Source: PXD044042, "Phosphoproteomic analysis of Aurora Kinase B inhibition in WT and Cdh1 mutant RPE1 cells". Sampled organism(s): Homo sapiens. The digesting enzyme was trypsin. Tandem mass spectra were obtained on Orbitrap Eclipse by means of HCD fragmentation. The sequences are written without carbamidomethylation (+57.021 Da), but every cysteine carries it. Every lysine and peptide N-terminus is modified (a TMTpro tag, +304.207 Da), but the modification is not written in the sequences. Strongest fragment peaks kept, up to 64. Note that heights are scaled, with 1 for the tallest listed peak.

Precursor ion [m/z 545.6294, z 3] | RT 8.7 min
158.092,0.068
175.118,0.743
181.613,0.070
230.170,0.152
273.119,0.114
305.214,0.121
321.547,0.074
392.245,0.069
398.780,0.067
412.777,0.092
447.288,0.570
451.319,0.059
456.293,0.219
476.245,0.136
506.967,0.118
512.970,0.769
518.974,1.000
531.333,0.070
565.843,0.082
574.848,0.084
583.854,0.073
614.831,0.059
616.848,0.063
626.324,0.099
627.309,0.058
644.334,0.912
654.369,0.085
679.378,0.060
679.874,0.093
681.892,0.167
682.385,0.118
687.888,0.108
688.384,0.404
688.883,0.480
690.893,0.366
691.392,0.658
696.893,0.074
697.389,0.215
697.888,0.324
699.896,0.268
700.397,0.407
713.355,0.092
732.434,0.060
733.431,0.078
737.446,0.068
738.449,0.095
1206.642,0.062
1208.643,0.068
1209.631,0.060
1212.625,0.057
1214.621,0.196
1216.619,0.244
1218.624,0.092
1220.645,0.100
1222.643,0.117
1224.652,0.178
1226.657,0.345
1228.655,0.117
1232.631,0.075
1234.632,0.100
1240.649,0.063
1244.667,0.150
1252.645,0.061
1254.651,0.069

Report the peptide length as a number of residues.
A total of 9 residues.

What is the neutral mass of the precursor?
The value is 1633.866 Da, the product of (m/z − 1.00728) and 3.

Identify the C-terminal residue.
R, that is, arginine.

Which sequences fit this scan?
SKS(ph)PASVDR - 99%

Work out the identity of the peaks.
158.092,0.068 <y(1)-NH3>
175.118,0.743 <y(1)>
181.613,0.070 <?>
230.170,0.152 <?>
273.119,0.114 <y(2)-NH3>
305.214,0.121 <tag ion>
321.547,0.074 <?>
392.245,0.069 <b(1)>
398.780,0.067 <?>
412.777,0.092 <b(2)++>
447.288,0.570 <b(3)-H3PO4++>
451.319,0.059 <?>
456.293,0.219 <?>
476.245,0.136 <y(4)>
506.967,0.118 <?>
512.970,0.769 <precursor-H3PO4+++>
518.974,1.000 <?>
531.333,0.070 <b(5)-H3PO4++>
565.843,0.082 <?>
574.848,0.084 <b(6)-H3PO4++>
583.854,0.073 <?>
614.831,0.059 <b(6)-H2O++>
616.848,0.063 <?>
626.324,0.099 <y(6)-H2O>
627.309,0.058 <y(6)-NH3>
644.334,0.912 <y(6)>
654.369,0.085 <?>
679.378,0.060 <?>
679.874,0.093 <?>
681.892,0.167 <b(8)-H3PO4++>
682.385,0.118 <?>
687.888,0.108 <?>
688.384,0.404 <?>
688.883,0.480 <?>
690.893,0.366 <?>
691.392,0.658 <?>
696.893,0.074 <?>
697.389,0.215 <?>
697.888,0.324 <?>
699.896,0.268 <?>
700.397,0.407 <?>
713.355,0.092 <y(7)-H3PO4>
732.434,0.060 <?>
733.431,0.078 <?>
737.446,0.068 <?>
738.449,0.095 <?>
1206.642,0.062 <?>
1208.643,0.068 <?>
1209.631,0.060 <?>
1212.625,0.057 <?>
1214.621,0.196 <?>
1216.619,0.244 <?>
1218.624,0.092 <?>
1220.645,0.100 <?>
1222.643,0.117 <?>
1224.652,0.178 <?>
1226.657,0.345 <?>
1228.655,0.117 <b(6)-H2O>
1232.631,0.075 <?>
1234.632,0.100 <?>
1240.649,0.063 <?>
1244.667,0.150 <?>
1252.645,0.061 <?>
1254.651,0.069 <?>

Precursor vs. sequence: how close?
From the calculated m/z, 545.6301, an error of -1.4 ppm follows.

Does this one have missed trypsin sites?
1 missed, following K2.

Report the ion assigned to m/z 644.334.
The peak at m/z 644.334 is y(6): the last 6 residues (PASVDR), charge 1+.

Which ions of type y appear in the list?
y1, y4 and y6.